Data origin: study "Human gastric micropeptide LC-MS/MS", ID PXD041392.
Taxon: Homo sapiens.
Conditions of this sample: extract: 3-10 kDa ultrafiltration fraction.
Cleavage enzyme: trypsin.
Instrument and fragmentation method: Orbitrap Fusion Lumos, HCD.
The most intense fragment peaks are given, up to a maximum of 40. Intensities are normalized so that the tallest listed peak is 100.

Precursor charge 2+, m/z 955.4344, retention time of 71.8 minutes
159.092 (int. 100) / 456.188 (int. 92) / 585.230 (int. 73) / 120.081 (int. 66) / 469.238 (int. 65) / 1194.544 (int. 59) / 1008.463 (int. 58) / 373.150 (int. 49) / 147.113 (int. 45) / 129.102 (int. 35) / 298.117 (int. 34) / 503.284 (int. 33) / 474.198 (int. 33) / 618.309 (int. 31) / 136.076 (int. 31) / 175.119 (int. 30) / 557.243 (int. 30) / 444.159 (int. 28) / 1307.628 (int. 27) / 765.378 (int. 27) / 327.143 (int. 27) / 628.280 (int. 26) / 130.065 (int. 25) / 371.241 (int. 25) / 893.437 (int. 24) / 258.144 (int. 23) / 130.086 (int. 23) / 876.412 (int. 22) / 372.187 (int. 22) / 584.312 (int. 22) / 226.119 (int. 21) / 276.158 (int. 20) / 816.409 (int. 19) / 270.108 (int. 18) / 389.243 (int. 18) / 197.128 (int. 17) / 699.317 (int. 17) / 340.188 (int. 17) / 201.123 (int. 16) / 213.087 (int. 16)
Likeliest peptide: (ac)-SWGTELWDQFDNLEK - high
Formula: C87H120N20O29; Calculated mass: 1908.8530 Da; Precursor error: +0.6 ppm; Matched intensity: 65%; Bonds covered: 12 of 14; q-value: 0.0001; From protein: Formin-binding protein 1 (FNBP1, Q96RU3); Taxon: Homo sapiens
Explained peaks: 147.113 y1; 276.158 y2; 389.243 y3; 503.284 y4; 618.309 y5; 765.378 y6; 893.437 y7; 1008.463 y8; 1194.544 y9; 1307.628 y10; 373.150 b3; 474.198 b4; 129.102 y1-H2O; 130.086 y1-NH3; 258.144 y2-H2O; 876.412 y7-NH3; 298.117 b2-H2O; 456.188 b4-H2O; 585.230 b5-H2O; 120.081 imm(F); 159.092 imm(W)